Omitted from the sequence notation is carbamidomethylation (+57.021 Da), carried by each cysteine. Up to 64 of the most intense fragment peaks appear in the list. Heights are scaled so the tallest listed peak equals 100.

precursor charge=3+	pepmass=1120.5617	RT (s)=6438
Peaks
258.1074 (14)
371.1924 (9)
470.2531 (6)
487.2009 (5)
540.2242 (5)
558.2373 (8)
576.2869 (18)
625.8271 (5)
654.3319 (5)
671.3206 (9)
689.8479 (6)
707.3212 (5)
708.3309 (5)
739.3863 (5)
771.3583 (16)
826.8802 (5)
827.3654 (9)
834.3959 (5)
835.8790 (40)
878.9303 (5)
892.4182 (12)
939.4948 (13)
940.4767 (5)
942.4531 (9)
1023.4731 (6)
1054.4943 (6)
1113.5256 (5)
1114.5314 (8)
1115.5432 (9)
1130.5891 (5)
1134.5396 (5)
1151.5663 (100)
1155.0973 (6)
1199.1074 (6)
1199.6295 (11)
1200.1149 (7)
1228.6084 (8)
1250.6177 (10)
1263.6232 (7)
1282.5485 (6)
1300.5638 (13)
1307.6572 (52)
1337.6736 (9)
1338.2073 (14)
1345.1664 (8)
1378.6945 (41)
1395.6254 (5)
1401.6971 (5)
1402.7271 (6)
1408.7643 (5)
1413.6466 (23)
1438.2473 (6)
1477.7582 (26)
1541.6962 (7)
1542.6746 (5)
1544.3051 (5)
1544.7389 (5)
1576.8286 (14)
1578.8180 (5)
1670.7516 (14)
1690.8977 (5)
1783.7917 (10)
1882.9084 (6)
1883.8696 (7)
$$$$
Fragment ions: y8 = 939.4948 | y8++ = 470.2531 | y10 +PD = 1151.5663 | y10++ = 576.2869 | y11 +V = 1250.6177 | y11++ = 625.8271 | y12 +G = 1307.6572 | y12++ = 654.3319 | y13 +A = 1378.6945 | y13++ = 689.8479 | y14 +V = 1477.7582 | y14++ = 739.3863 | y15 +V = 1576.8286 | y21++ = 1130.5891 | y22++ +H = 1199.1074 | y23++ +E = 1263.6232 | y24++ +Y = 1345.1664 | y25++ +L = 1401.6971 | b4 = 487.2009 | b5 +A = 558.2373 | b6 +L = 671.3206 | b7 +Y = 834.3959 | b11 = 1300.5638 | b12 +I = 1413.6466 | b12++ = 707.3212 | b13 +Q = 1541.6962 | b13++ = 771.3583 | b14 +E = 1670.7516 | b14++ = 835.8790 | b15++ +I = 892.4182 | b16 +V = 1882.9084 | y10-NH3 = 1134.5396 | b5-H2O = 540.2242 | b11-H2O = 1282.5485 | b12-H2O = 1395.6254 | b14-H2O++ = 826.8802 | b14-NH3++ = 827.3654 | internal-QE = 258.1074 | internal-IQE = 371.1924
ID: EVEEALYEHEAIQEIVVAGVPDSYRGETVK (99%)
Mods: none; Mass error: +1.9 ppm; Intensity explained: 76%; Cleavages seen: 17 of 29; Measured neutral mass: 3358.663 Da

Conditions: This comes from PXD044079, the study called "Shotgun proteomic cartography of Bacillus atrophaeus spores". The sample derives from Bacillus atrophaeus ATCC 9372. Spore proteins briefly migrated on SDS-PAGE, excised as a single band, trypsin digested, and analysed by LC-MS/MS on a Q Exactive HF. Recorded for this sample: strain: ATCC 9372; material: spores; extract: SDS-PAGE single band, trypsin digest. Proteins were digested with trypsin. Instrument of acquisition: Q Exactive HF.